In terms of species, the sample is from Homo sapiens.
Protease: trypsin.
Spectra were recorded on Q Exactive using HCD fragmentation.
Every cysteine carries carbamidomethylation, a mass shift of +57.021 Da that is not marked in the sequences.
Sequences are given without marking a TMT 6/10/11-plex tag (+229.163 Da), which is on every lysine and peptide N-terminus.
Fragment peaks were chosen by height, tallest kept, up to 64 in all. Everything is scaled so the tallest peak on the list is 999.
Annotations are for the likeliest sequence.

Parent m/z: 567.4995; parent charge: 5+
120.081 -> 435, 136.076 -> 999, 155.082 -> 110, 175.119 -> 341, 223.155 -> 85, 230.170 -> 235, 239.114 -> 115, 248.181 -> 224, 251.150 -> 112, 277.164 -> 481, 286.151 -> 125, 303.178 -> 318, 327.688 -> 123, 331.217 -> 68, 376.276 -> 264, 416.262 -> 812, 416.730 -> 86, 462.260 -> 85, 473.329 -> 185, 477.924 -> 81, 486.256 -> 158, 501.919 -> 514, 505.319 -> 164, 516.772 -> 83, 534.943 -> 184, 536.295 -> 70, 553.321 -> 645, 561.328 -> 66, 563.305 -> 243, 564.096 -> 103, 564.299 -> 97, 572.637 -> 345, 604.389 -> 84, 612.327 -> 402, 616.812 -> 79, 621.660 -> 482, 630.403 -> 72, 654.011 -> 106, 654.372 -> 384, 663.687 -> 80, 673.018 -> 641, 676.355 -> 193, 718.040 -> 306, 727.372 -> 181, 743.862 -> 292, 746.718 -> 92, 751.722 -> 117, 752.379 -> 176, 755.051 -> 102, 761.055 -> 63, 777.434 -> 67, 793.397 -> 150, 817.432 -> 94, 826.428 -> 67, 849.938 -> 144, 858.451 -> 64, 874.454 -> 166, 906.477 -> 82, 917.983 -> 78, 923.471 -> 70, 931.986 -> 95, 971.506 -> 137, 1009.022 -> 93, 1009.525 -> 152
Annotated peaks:
175.119 → y1 +R
303.178 → y2 +Q
416.262 → y3 +L
553.321 → y4 +H
277.164 → y4++
654.372 → y5 +T
327.688 → y5++
817.432 → y6 +Y
874.454 → y7 +G
971.506 → y8 +P
486.256 → y8++
331.217 → b1 +T
462.260 → b2 +M
561.328 → b3 +V
676.355 → b4 +D
416.730 → b5++ +R
516.772 → b7++ +AE
616.812 → b9++ +AE
752.379 → b11++ +RD
501.919 → b11+++
534.943 → b12+++ +V
858.451 → b13++ +L
572.637 → b13+++
931.986 → b14++ +F
621.660 → b14+++
654.011 → b15+++ +P
1009.022 → b16++ +G
673.018 → b16+++
727.372 → b17+++ +Y
761.055 → b18+++ +T
286.151 → y2-NH3
536.295 → y4-NH3
743.862 → b11-NH3++
793.397 → b12-NH3++
849.938 → b13-NH3++
923.471 → b14-NH3++
564.096 → prec-NH3^5
155.082 → int. PG
223.155 → int. HL-CO
239.114 → int. TH
251.150 → int. HL
120.081 → immonium F
136.076 → immonium Y
230.170 → whole tag
564.299 → prec-NH3^5 M+1
1009.525 → b16++ M+1
Best match: TMVDRAEAERDVLFPGYTHLQR (confident)
PTMs: only the fixed ones; Error: +2.4 ppm; Share of listed intensity explained: 80%; Backbone bonds with an ion: 18 of 21; Precursor neutral mass: 2832.461 Da; Residues whose order the peaks leave open: A6-E7, A8-E9, R10-D11